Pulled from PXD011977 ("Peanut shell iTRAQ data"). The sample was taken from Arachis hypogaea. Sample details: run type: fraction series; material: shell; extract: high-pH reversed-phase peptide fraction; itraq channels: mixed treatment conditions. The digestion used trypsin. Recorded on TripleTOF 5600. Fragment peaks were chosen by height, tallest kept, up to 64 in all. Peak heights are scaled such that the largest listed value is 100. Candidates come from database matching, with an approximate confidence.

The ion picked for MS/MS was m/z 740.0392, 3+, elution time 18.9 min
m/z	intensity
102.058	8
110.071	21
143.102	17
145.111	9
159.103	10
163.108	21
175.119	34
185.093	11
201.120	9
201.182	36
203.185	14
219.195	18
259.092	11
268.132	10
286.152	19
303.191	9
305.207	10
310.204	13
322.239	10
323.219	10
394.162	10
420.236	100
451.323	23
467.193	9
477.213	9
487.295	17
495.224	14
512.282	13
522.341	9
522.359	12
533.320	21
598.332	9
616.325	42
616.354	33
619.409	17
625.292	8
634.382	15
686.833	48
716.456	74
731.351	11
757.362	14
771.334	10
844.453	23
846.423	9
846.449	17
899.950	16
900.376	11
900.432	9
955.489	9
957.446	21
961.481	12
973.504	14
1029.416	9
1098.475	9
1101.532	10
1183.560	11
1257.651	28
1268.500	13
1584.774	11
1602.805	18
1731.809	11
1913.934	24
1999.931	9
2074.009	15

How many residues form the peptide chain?
It has 16 residues.

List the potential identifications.
- [iTRAQ8plex]-DITPDDRQELDEALQR (secure, 99%)

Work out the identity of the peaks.
b1	420.236
y11^2+	686.833
y1	175.119
b3-18	616.354
y10	1257.651
y7	844.453
b2	533.320
y2-17	286.152
b11	1602.805
y4	487.295
b5	846.449
y15^2+	899.950
b3	634.382
y8	973.504
b6	961.481
b12	1731.809
y13	1584.774
y9	1101.532
y5-18	598.332
y8-18	955.489

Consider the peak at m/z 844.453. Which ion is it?
At m/z 844.453 the ion is y7, which denotes the last 7 residues (LDEALQR), charge 1+.

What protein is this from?
phosphoenolpyruvate carboxylase (PEPC3, C9W979), residues 200 to 215 (not unique: other genes encoding it, 2).

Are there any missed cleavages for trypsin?
Missed sites: 1, after R7.

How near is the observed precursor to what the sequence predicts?
m/z (calc) = 740.0466; error = -10.0 ppm.